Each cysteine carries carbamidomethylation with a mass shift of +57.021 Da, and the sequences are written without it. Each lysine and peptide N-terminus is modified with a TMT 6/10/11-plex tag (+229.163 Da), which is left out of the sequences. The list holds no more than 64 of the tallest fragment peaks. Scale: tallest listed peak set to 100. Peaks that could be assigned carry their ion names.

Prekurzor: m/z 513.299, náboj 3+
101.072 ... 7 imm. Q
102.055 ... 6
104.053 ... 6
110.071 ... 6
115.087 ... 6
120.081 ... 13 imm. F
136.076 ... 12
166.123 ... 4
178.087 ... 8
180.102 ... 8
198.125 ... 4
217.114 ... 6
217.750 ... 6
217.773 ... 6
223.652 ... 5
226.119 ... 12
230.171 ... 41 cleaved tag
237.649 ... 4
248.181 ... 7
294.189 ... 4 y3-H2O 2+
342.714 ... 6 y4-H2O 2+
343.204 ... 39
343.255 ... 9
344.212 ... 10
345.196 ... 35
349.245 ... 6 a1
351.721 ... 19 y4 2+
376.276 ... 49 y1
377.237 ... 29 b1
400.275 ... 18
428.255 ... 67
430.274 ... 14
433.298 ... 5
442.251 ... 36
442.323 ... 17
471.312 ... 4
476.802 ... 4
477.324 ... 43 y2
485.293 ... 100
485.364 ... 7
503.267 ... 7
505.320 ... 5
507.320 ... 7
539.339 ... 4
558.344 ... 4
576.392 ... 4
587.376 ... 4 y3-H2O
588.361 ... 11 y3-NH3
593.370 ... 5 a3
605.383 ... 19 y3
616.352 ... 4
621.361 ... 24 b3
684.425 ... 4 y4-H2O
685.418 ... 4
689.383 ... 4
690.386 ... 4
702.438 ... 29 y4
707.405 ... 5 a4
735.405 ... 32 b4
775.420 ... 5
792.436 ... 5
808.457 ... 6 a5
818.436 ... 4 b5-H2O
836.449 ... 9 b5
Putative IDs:
* FPFNTPQTK (99%)
Molecular formula: C67[13C]8H114N14[15N]2O18; Monoisotopic mass: 1536.8706 Da; Explained intensity: 41%; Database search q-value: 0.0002; Protein: Asparagine synthetase [glutamine-hydrolyzing] (Asns, P49088); Stretches of unproven order: P2-F3

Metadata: The sample is from Rattus norvegicus. Sample conditions: material: adenohypophysis; multiplexed conditions: negative control and GnRH (gonadorelin) treated. Digestion was done with trypsin. Run on Q Exactive HF, fragmented with HCD.